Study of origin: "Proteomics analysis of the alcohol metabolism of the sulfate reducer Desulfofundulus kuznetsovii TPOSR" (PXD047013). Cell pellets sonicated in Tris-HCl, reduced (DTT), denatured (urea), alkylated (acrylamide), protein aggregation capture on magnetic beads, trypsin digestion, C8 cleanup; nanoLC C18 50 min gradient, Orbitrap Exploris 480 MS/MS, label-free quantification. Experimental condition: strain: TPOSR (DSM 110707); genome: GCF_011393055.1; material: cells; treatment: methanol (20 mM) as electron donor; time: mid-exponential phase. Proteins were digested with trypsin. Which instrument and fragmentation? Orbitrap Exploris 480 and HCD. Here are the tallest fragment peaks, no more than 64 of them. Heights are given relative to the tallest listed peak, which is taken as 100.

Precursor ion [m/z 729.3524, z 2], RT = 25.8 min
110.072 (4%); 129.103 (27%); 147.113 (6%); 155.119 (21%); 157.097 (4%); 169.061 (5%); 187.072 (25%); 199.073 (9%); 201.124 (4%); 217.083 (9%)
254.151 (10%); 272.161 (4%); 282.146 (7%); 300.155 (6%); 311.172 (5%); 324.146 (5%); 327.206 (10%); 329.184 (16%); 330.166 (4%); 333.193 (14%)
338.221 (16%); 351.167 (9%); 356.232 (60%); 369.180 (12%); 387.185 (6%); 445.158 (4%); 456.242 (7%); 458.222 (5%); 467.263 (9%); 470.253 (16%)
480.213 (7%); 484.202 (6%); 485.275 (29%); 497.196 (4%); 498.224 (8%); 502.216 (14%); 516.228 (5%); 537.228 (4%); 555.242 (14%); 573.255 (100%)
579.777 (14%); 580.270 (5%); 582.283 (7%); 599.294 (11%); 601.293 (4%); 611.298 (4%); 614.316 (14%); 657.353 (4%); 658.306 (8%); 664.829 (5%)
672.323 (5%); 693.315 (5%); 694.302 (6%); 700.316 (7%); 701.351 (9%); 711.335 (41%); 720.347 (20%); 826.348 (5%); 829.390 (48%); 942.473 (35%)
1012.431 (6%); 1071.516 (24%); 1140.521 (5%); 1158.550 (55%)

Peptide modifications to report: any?
No, there is none to report.

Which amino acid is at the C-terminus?
Lysine (K).

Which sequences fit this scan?
#1 EGISELTEEHWK (prob. 99%)

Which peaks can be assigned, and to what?
110.072 -> H immonium | 129.103 -> y(1)-18 | 147.113 -> y(1) | 169.061 -> b(2)-18 | 187.072 -> b(2) | 272.161 -> a(3) | 282.146 -> b(3)-18 | 300.155 -> b(3) | 330.166 -> int. ISE | 333.193 -> y(2) | 369.180 -> b(4)-18 | 387.185 -> b(4) | 470.253 -> y(3) | 498.224 -> b(5)-18 | 516.228 -> b(5) | 579.777 -> y(9)^2 | 599.294 -> y(4) | 611.298 -> b(6)-18 | 664.829 -> y(11)^2 | 720.347 -> parent-18^2 | 829.390 -> y(6) | 942.473 -> y(7) | 1071.516 -> y(8) | 1158.550 -> y(9)

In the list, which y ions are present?
y1, y2, y3, y4, y6, y7, y8, y9 and y11.

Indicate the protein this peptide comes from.
tRNA 2-thiouridine synthesizing protein E (SAMN02745219_00880, A0A1M6DA88, Desulfofundulus thermosubterraneus), residues 37 to 48.

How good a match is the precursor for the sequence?
The mass error is +4.7 ppm, as the calculated m/z is 729.3490.

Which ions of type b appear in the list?
b2, b3, b4 and b5.